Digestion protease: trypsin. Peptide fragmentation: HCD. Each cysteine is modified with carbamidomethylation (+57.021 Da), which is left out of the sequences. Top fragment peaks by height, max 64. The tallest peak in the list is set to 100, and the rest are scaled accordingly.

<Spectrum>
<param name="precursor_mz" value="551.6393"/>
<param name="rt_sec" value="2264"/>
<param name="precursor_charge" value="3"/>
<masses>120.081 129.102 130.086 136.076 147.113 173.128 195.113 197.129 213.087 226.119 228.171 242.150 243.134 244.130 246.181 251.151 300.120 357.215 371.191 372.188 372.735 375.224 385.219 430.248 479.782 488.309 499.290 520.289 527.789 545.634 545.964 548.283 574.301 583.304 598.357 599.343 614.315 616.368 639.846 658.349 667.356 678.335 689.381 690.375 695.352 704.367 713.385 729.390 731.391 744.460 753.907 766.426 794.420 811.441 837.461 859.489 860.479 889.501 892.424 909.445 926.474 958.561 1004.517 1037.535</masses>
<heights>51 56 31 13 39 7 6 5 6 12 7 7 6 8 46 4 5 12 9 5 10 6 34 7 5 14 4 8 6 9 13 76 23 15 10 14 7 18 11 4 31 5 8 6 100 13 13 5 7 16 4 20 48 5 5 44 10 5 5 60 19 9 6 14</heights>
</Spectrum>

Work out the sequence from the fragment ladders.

Precursor record: m/z 551.6393 | charge 3+ | neutral mass 1651.896 Da.

y ladder (C-terminus first), start = water + proton (19.018):
y1 147.113: +128.095 = K
y2 246.181: +99.068 = V
y3 375.224: +129.043 = possibly E
y4 488.309: +113.085 = L/I
y5 616.368: +128.059 = Q
y6 744.460: +128.092 = K
y7 859.489: +115.029 = D
y8 958.561: +99.072 = V
Interval from the last y ion to the full peptide (MH+): 694.34 = a gap, not read here

b-ion ladder, read starting at the N-terminus, from a single proton (1.007):
b? 385.219: +384.212 = a gap, not read here
b? 548.283: +163.064 = Y
b? 695.352: +147.069 = F
b? 794.420: +99.068 = V
b? 909.445: +115.025 = D
b? 1037.535: +128.090 = K

Result: [384.212 Da]YFVDKQL[129.043 Da]VK, incomplete where a mass is shown. Mass does not tell L from I, so L stands for either.

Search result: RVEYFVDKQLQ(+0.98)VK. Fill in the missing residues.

Gap 384.212 -> RVE (384.212)
Gap 129.043 -> Q(+0.98) (129.043)
The whole peptide comes to 1651.893 Da, against 1651.896 measured.

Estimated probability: 0.99
Fragment matches:
ion	m/z
y1 +K	147.11
y2 +V	246.18
y3 +Q(+0.98)	375.22
y4 +L	488.31
y5 +Q	616.37
y6 +K	744.46
y6 2+	372.74
y7 +D	859.49
y7 2+	430.25
y8 +V	958.56
y8 2+	479.78
b3 +RVE	385.22
b4 +Y	548.28
b5 +F	695.35
b6 +V	794.42
b7 +D	909.45
b8 +K	1037.54
b9 2+ +Q	583.30
b10 2+ +L	639.85
b11 2+ +Q(+0.98)	704.37
b12 2+ +V	753.91
y1-H2O	129.10
y1-NH3	130.09
y2-H2O	228.17
y3-H2O	357.22
y5-NH3	599.34
b2-NH3 2+	120.08
b7-NH3	892.42
b9-H2O 2+	574.30
a4	520.29
a5	667.36
a6	766.43
precursor-H2O 3+	545.63
precursor-NH3 3+	545.96
internal-QL	242.15
internal-LQ(+0.98)	243.13
internal-DK	244.13
internal-QLQ(+0.98)	371.19
internal-DKQ	372.19
internal-KQLQ(+0.98)	499.29
immonium Y	136.08